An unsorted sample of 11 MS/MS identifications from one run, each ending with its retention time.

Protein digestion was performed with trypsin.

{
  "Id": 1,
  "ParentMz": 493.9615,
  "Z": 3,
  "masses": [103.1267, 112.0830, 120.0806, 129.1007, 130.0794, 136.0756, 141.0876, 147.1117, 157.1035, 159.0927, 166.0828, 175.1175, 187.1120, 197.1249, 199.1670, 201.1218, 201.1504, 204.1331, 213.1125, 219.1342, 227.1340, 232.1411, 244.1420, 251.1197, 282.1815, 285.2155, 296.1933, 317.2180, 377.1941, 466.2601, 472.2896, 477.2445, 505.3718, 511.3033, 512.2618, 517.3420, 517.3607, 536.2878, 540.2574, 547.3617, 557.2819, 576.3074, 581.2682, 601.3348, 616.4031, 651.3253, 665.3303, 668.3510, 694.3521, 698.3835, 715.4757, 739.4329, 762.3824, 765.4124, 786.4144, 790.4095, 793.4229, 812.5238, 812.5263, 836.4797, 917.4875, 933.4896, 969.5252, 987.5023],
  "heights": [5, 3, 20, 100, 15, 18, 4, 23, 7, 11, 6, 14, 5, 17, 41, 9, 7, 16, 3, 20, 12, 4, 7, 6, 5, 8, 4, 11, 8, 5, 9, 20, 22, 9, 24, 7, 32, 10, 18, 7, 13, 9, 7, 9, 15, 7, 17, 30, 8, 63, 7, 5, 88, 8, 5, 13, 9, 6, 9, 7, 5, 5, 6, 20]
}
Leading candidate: RGYYKPVVSILGK [99%]
Ion assignments:
129.1007,y1-H2O
136.0756,Imm-Y
147.1117,y1
204.1331,y2
317.2180,y3
377.1941,b3
512.2618,a4
540.2574,b4
616.4031,y6
651.3253,b5-NH3
668.3510,b5
715.4757,y7
765.4124,b6
812.5238,y8
Elution time: 18.9 minutes

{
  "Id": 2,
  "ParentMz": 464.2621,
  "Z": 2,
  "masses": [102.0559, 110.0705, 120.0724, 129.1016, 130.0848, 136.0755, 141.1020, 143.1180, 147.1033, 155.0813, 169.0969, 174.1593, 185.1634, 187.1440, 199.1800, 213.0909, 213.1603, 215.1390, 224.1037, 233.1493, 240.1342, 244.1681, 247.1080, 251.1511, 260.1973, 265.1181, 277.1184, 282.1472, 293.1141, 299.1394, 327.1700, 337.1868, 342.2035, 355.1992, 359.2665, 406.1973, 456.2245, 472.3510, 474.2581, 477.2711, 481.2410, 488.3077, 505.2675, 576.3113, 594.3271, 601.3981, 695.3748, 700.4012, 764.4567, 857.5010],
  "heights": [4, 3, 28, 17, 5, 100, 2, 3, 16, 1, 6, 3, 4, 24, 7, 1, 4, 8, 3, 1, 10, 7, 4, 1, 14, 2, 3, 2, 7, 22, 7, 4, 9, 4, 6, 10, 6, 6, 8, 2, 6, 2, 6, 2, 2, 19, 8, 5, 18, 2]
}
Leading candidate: YYELVIK [99%]
Ion assignments:
102.0559,Imm-E
129.1016,y1-H2O
130.0848,y1-NH3
136.0755,Imm-Y
185.1634,int. LV-CO
213.1603,int. LV
260.1973,y2
265.1181,int. YE-CO
293.1141,int. YE
299.1394,a2
342.2035,int. ELV
359.2665,y3
406.1973,int. YEL
472.3510,y4
505.2675,int. YELV
601.3981,y5
764.4567,y6
Elution time: 29.1 minutes

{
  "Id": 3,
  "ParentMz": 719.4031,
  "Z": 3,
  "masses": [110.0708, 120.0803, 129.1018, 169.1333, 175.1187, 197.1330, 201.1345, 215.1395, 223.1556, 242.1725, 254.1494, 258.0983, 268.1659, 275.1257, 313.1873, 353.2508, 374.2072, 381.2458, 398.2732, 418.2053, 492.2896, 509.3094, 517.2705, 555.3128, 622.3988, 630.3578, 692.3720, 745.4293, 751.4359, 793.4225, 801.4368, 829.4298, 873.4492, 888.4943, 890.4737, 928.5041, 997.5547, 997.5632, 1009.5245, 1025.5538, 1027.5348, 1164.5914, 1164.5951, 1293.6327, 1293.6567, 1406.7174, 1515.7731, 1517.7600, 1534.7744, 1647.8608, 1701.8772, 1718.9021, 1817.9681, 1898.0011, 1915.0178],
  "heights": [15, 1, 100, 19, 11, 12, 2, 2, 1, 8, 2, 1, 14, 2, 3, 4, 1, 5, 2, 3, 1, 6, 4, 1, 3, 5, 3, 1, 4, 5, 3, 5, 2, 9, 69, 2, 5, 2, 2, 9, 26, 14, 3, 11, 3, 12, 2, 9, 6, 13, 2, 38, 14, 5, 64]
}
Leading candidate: IKPVALQIEHHPYLVQDR [99%]
Ion assignments:
110.0708,Imm-H
175.1187,y1
268.1659,int. PVA
275.1257,int. HH
313.1873,int. ALQ
374.2072,int. PYL
418.2053,y3
509.3094,int. PVALQ
517.2705,y4
630.3578,y5
793.4225,y6
873.4492,y7-NH3
890.4737,y7
1009.5245,y8-H2O
1027.5348,y8
1164.5914,y9
1293.6327,y10
1406.7174,y11
1517.7600,y12-NH3
1534.7744,y12
1647.8608,y13
1701.8772,y14-NH3
1718.9021,y14
1817.9681,y15
1898.0011,y16-NH3
1915.0178,y16
Elution time: 19.5 minutes

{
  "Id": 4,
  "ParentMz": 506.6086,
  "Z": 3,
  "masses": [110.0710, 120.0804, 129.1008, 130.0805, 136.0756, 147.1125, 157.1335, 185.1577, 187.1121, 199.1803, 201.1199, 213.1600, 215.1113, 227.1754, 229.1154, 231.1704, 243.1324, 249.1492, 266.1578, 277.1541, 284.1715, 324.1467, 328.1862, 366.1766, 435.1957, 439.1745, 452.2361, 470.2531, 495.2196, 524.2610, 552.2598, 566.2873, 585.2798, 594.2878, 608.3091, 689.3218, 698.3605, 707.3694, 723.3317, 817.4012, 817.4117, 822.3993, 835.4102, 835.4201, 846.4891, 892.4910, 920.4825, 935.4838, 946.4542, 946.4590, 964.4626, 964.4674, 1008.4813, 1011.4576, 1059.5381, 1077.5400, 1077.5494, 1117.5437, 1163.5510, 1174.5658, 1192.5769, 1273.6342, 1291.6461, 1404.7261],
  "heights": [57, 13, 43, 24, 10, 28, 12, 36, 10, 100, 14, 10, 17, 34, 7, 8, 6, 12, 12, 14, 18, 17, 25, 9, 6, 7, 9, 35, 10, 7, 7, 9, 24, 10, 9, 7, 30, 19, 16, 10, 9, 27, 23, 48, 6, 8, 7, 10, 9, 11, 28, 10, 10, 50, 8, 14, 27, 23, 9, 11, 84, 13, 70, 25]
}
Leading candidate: ILVDLEHLDWHK [99%]
Ion assignments:
110.0710,Imm-H
129.1008,y1-H2O
147.1125,y1
199.1803,a2
213.1600,int. LV
227.1754,b2
243.1324,int. LE
284.1715,y2
324.1467,int. WH
328.1862,int. LVD
366.1766,int. HLD
439.1745,int. DWH
470.2531,y3
495.2196,int. DLEH
552.2598,int. HLDW
585.2798,y4
698.3605,y5
817.4117,y6-H2O
835.4201,y6
946.4542,y7-H2O
964.4626,y7
1059.5381,y8-H2O
1077.5494,y8
1174.5658,y9-H2O
1192.5769,y9
1273.6342,y10-H2O
1291.6461,y10
1404.7261,y11
Elution time: 44.2 minutes

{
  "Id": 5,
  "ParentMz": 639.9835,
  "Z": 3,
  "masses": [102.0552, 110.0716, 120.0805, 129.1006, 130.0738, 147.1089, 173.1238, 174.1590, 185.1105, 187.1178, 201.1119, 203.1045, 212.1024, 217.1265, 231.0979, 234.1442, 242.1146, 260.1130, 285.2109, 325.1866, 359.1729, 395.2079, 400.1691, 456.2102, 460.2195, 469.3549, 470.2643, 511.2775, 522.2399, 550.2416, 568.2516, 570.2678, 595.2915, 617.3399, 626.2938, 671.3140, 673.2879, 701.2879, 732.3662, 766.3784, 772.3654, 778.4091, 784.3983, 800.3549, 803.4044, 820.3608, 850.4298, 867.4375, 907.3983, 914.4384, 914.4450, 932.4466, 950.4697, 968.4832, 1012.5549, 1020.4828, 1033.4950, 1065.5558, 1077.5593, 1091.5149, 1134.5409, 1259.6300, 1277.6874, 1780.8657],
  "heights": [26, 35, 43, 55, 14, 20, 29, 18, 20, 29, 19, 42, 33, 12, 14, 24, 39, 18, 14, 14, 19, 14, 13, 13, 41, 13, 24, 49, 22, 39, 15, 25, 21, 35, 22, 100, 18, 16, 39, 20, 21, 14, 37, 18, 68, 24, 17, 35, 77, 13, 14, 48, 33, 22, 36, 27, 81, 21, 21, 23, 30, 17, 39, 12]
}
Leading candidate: TPFNPNLTTEADFHVSK [98%]
Ion assignments:
102.0552,Imm-E
110.0716,Imm-H
120.0805,Imm-F
129.1006,y1-H2O
234.1442,y2
325.1866,int. PNL
359.1729,int. PFN
460.2195,b4
570.2678,int. PFNPN
617.3399,y5
671.3140,b6
732.3662,y6
784.3983,b7
803.4044,y7
867.4375,b8-H2O
914.4384,y8-H2O
932.4466,y8
968.4832,b9-H2O
1033.4950,y9
1134.5409,y10
Elution time: 33.4 minutes

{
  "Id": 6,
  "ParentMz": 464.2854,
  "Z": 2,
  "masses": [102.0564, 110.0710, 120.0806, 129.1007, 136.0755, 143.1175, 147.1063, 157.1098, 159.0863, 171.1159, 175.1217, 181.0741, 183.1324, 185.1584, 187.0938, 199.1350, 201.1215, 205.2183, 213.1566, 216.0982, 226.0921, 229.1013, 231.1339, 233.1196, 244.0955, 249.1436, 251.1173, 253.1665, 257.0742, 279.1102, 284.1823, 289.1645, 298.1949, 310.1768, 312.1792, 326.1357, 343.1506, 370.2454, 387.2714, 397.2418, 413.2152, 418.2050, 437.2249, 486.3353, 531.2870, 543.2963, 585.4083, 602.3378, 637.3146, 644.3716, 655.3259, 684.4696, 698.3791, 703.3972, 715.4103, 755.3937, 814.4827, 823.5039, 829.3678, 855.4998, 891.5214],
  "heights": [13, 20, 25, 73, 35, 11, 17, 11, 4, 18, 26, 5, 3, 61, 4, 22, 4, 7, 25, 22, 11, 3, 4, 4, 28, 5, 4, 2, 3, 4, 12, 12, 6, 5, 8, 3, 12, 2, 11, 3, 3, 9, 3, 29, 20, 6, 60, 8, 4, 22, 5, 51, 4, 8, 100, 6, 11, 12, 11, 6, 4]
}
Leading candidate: LVALIENR [99%]
Ion assignments:
102.0564,Imm-E
157.1098,y1-H2O
175.1217,y1
213.1566,b2
289.1645,y2
418.2050,y3
531.2870,y4
644.3716,y5
698.3791,y6-NH3
715.4103,y6
814.4827,y7
Elution time: 22.8 minutes

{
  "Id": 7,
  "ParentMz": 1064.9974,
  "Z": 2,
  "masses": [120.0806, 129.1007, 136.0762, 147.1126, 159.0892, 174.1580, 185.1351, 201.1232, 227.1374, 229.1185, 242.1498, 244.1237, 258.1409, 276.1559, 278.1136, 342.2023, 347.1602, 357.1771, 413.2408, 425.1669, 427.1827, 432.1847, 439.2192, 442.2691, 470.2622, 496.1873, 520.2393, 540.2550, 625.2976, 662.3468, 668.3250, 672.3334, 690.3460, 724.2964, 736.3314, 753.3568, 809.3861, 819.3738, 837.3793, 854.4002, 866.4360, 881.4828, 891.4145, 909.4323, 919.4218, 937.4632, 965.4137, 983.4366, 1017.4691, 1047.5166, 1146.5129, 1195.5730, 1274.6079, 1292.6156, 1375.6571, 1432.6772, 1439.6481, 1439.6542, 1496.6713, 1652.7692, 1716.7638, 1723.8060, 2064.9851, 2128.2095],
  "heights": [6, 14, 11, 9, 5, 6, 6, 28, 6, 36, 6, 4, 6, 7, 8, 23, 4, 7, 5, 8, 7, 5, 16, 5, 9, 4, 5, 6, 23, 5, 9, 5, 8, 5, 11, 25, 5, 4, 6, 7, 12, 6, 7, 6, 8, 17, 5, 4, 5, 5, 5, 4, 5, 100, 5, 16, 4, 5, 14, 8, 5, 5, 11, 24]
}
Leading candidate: DILAGYGM(+15.99)PEEAIQWYEK [99%]
Ion assignments:
129.1007,y1-H2O
136.0762,Imm-Y
147.1126,y1
159.0892,Imm-W
201.1232,a2
229.1185,b2
242.1498,int. IQ
276.1559,y2
278.1136,int. GYG
342.2023,b3
413.2408,b4
427.1827,int. PEEA
439.2192,y3
442.2691,a5
470.2622,b5
625.2976,y4
662.3468,a7
668.3250,int. PEEAIQ
672.3334,b7-H2O
690.3460,b7
736.3314,y5-NH3
753.3568,y5
809.3861,a8
819.3738,b8-H2O
837.3793,b8
866.4360,y6
1195.5730,y9
1274.6079,y10-H2O
1292.6156,y10
1375.6571,y11-CH4SO
1432.6772,y12-CH4SO
1439.6542,y11
1496.6713,y12
1652.7692,y14-CH4SO
1716.7638,y14
1723.8060,y15-CH4SO
Elution time: 57.0 minutes

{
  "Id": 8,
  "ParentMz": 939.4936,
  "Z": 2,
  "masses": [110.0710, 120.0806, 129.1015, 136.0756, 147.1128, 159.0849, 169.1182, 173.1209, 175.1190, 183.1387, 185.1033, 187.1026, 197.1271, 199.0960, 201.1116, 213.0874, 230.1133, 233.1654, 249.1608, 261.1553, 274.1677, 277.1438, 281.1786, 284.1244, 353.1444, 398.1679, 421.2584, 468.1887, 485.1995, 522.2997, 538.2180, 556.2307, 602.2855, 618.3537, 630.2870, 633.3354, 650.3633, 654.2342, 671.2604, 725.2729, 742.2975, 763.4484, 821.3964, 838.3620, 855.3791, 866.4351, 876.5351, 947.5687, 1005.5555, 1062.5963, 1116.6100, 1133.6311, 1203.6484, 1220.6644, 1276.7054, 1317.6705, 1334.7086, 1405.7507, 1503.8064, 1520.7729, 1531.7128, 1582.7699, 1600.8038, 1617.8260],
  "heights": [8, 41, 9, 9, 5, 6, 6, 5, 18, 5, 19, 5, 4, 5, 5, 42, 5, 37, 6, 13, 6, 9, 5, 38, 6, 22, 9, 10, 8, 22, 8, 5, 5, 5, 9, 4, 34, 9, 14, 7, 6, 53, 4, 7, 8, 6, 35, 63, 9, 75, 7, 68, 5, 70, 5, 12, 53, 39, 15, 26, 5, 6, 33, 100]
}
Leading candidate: FLPDANSADALLQTFVR [99%]
Ion assignments:
120.0806,Imm-F
175.1190,y1
213.0874,int. PD
230.1133,int. QT
233.1654,a2
284.1244,int. PDA
398.1679,int. PDAN
421.2584,y3
485.1995,int. PDANS
522.2997,y4
633.3354,y5-NH3
650.3633,y5
763.4484,y6
876.5351,y7
947.5687,y8
1062.5963,y9
1116.6100,y10-NH3
1133.6311,y10
1203.6484,y11-NH3
1220.6644,y11
1317.6705,y12-NH3
1334.7086,y12
1405.7507,y13
1520.7729,y14
1600.8038,y15-NH3
1617.8260,y15
Elution time: 78.4 minutes

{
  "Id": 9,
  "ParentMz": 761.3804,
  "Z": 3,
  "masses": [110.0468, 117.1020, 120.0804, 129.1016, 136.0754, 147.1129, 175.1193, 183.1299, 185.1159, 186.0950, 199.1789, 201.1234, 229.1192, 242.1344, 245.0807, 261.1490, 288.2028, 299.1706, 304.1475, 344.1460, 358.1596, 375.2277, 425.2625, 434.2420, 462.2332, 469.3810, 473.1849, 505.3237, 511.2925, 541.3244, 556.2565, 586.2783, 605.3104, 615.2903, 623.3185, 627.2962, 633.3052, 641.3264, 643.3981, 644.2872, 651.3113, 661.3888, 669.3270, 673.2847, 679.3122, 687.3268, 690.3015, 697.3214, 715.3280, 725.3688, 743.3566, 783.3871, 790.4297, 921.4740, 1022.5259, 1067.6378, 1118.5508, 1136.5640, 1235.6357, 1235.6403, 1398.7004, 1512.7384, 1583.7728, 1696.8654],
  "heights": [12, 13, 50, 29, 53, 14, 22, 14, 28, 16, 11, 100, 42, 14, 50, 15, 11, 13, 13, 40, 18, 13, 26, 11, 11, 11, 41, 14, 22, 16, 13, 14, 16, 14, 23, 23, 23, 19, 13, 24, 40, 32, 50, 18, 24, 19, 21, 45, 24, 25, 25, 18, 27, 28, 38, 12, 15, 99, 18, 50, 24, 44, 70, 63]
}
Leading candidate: DLDEILANYVNTMEHVHLR [99%]
Ion assignments:
136.0754,Imm-Y
175.1193,y1
201.1234,a2
229.1192,b2
288.2028,y2
299.1706,int. LAN
344.1460,b3
358.1596,int. LDE
425.2625,y3
462.2332,int. LANY
473.1849,b4
586.2783,b5
661.3888,y5
783.3871,y13-H2O²⁺
790.4297,y6
921.4740,y7
1022.5259,y8
1118.5508,y9-H2O
1136.5640,y9
1235.6357,y10
1398.7004,y11
1512.7384,y12
1583.7728,y13
1696.8654,y14
Elution time: 81.4 minutes

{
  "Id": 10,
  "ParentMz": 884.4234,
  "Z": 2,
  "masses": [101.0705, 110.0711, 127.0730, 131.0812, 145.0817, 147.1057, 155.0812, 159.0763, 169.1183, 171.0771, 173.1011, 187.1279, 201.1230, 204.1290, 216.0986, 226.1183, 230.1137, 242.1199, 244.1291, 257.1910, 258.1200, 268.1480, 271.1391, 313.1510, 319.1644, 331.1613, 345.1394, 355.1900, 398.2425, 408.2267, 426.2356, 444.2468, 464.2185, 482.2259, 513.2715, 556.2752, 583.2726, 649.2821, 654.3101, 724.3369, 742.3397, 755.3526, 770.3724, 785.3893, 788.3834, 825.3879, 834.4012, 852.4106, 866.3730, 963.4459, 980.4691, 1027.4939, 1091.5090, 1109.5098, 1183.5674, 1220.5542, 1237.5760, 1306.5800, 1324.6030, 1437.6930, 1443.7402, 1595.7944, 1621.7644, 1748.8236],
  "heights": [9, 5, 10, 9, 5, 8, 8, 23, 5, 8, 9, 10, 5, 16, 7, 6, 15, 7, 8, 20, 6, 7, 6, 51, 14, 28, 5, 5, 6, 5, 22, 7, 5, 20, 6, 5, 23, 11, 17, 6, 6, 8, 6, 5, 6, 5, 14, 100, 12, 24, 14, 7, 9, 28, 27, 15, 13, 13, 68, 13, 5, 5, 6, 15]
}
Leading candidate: SAATISQEQPTATYDGK [99%]
Ion assignments:
101.0705,Imm-Q
131.0812,a2
159.0763,b2
201.1230,int. IS
216.0986,int. SQ
226.1183,int. QP
230.1137,b3
244.1291,int. AAT
313.1510,b4-H2O
319.1644,y3
331.1613,b4
345.1394,int. SQE
426.2356,b5-H2O
444.2468,b5
464.2185,y4-H2O
482.2259,y4
513.2715,b6-H2O
583.2726,y5
649.2821,int. PTATYD
654.3101,y6
755.3526,y7
770.3724,b8-H2O
788.3834,b8
834.4012,y8-H2O
852.4106,y8
963.4459,y9-NH3
980.4691,y9
1091.5090,y10-H2O
1109.5098,y10
1220.5542,y11-NH3
1237.5760,y11
1306.5800,y12-H2O
1324.6030,y12
1437.6930,y13
Elution time: 9.1 minutes

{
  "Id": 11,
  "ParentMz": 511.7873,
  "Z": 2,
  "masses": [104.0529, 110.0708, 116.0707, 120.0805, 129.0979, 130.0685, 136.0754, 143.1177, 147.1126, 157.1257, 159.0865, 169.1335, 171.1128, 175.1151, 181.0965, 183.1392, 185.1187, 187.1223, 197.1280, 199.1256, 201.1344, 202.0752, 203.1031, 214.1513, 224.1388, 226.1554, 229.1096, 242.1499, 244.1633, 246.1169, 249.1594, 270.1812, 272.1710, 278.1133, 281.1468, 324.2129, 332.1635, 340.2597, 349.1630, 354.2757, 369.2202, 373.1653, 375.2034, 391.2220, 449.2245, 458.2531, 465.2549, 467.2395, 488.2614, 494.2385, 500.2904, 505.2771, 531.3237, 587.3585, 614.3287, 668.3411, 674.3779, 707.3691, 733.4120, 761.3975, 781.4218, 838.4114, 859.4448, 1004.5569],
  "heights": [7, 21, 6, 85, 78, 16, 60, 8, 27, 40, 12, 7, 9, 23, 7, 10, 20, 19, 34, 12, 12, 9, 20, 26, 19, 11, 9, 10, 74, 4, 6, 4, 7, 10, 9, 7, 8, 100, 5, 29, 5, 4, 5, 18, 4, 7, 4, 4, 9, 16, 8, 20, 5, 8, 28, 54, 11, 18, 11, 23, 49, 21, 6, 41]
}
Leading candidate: QLLYNFPK [95%]
Ion assignments:
120.0805,Imm-F
136.0754,Imm-Y
147.1126,y1
224.1388,b2-H2O
226.1554,y2-H2O
242.1499,b2
244.1633,y2
278.1133,int. YN
500.2904,b4-H2O
505.2771,y4
614.3287,b5-H2O
668.3411,y5
761.3975,b6-H2O
781.4218,y6
Elution time: 36.0 minutes